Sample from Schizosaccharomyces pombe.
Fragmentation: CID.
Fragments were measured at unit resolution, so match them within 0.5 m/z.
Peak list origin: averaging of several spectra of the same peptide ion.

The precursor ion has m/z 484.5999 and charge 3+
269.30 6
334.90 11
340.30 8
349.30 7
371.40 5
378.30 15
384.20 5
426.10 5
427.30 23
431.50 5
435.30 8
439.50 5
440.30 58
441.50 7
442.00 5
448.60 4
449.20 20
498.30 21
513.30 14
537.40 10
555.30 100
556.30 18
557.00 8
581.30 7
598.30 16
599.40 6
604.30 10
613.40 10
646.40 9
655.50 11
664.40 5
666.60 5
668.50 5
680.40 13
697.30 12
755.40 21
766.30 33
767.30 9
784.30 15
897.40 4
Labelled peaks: 340.30 [y3 +LAH]; 427.30 [y4 +S]; 498.30 [y5 +A]; 555.30 [y6 +G]; 668.50 [y7 +I]; 334.90 [y7²⁺]; 755.40 [y8 +S]; 378.30 [y8²⁺]; 655.50 [y13²⁺]; 598.30 [b6]; 697.30 [b7 +V]; 349.30 [b7²⁺]; 784.30 [b8 +S]; 897.40 [b9 +I]; 449.20 [b9²⁺]; 513.30 [b11²⁺ +GA]; 557.00 [b12²⁺ +S]; 613.40 [b13²⁺ +L]; 646.40 [y13-H2O²⁺]; 581.30 [b6-NH3]; 680.40 [b7-NH3]; 440.30 [b9-H2O²⁺]; 604.30 [b13-H2O²⁺]; 556.30 [y6 isotope]; 599.40 [b6 isotope]
Shortlist:
#1 AAIDNLVSIGASLAH [confident]
Modifications: none; Elemental formula: C63H106N18O21; Intensity explained: 79%; Bonds covered: 9 of 14; Organism: Schizosaccharomyces pombe